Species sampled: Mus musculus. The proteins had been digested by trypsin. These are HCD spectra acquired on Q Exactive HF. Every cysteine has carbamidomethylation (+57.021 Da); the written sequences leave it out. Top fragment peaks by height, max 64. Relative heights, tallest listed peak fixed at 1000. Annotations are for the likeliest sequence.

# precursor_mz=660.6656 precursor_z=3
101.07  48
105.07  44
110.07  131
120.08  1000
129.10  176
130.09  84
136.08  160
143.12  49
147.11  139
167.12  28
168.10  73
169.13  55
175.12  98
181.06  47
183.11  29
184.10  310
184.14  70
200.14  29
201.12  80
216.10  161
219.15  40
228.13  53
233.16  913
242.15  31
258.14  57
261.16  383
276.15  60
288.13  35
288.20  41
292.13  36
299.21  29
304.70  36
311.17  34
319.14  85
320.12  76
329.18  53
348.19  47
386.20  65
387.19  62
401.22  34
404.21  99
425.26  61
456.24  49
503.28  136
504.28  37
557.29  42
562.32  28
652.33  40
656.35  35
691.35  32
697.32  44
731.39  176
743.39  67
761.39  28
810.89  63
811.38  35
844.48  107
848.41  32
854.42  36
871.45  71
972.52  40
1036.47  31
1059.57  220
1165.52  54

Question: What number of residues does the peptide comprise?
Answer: Its length is 16 residues.

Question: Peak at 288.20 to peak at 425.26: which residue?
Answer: A difference of 137.06 is observed; it matches histidine (H), residue mass 137.06.

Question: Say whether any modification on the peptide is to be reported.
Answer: Yes. Mods: succinylation on K7.

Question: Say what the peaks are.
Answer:
mz,ion
175.12,y1
288.20,y2
425.26,y3
562.32,y4
1036.47,y8
1165.52,y9
697.32,y10^2
261.16,b2
233.16,a2
228.13,internal-GGI
456.24,internal-GGIK(+100.02)
110.07,H immonium
120.08,F immonium

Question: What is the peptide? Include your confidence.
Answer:
  LFVGGIK(+100.02)EDTEEHHLR [90%]
  IFVGGIK(+100.02)EDTEEHHLR [10%]